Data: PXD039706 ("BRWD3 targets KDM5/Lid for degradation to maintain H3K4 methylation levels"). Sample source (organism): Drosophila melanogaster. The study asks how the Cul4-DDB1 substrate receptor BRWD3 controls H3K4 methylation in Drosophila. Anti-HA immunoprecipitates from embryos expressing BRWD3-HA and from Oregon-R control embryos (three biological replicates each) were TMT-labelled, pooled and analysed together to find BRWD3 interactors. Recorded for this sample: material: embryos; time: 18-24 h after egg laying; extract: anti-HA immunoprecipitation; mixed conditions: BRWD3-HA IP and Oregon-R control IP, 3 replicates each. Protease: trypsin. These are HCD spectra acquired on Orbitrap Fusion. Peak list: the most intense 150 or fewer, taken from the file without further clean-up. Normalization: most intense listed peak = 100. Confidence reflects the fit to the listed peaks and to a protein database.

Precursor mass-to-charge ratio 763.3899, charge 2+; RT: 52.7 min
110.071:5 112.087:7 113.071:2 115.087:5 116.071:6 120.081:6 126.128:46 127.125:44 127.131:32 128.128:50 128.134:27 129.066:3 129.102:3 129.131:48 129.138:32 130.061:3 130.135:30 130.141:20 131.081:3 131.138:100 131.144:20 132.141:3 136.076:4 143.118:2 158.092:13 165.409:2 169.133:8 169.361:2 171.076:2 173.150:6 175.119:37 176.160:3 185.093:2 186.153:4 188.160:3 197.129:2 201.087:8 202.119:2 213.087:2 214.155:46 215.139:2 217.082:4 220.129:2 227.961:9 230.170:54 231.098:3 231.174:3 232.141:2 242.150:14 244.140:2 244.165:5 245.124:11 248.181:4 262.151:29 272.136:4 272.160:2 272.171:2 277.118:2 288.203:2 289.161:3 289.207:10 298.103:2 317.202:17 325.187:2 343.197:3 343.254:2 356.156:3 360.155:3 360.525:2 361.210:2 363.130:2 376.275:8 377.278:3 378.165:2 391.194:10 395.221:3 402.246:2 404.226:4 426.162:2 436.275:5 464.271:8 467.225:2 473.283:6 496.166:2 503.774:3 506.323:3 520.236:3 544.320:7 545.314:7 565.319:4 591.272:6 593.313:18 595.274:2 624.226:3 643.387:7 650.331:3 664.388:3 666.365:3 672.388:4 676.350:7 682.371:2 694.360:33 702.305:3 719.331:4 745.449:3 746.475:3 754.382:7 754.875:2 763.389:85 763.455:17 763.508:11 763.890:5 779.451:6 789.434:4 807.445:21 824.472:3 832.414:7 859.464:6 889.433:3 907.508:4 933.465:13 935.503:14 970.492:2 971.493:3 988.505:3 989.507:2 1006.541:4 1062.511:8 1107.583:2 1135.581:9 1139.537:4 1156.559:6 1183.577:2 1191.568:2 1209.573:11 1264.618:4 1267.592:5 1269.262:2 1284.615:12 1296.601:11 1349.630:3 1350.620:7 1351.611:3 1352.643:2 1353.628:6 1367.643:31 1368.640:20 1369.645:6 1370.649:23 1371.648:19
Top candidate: (tmt)-SFETLQAEESR - 99%
Calculated monoisotopic mass: 1524.7623 Da
Mass error: +1.9 ppm
Intensity explained: 72%
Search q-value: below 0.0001
From protein: Cwc25 (Cwc25, Q9VQF5)
Species: Drosophila melanogaster
Ions assigned:
* 175.119 = y1
* 262.151 = y2
* 391.194 = y3
* 520.236 = y4
* 591.272 = y5
* 719.331 = y6
* 832.414 = y7
* 933.465 = y8
* 1062.511 = y9
* 1209.573 = y10
* 317.202 = b1
* 464.271 = b2
* 593.313 = b3
* 694.360 = b4
* 807.445 = b5
* 935.503 = b6
* 1006.541 = b7
* 1135.581 = b8
* 1264.618 = b9
* 158.092 = y1-NH3
* 244.140 = y2-H2O
* 245.124 = y2-NH3
* 702.305 = y6-NH3
* 1191.568 = y10-H2O
* 676.350 = b4-H2O
* 789.434 = b5-H2O
* 289.207 = a1
* 436.275 = a2
* 565.319 = a3
* 666.365 = a4
* 779.451 = a5
* 907.508 = a6
* 1107.583 = a8
* 754.382 = prec-H2O(2+)
* 763.389 = prec(2+)
* 197.129 = internal TL-H2O
* 201.087 = internal AE
* 213.087 = internal ET-H2O
* 214.155 = internal LQ-CO
* 215.139 = internal TL
* 217.082 = internal ES
* 231.098 = internal ET
* 242.150 = internal LQ
* 277.118 = internal FE
* 325.187 = internal TLQ-H2O
* 343.197 = internal TLQ
* 360.155 = internal FET-H2O
* 378.165 = internal FET
* 112.087 = immonium R-NH3
* 120.081 = immonium F
* 230.170 = cleaved tag
* 126.128 = reporter
* 127.125 = reporter
* 127.131 = reporter
* 128.128 = reporter
* 128.134 = reporter
* 129.131 = reporter
* 129.138 = reporter
* 130.135 = reporter
* 130.141 = reporter
* 131.138 = reporter
* 131.144 = reporter
* 132.141 = reporter+i
* 231.174 = cleaved tag+i
* 763.890 = prec(2+)+i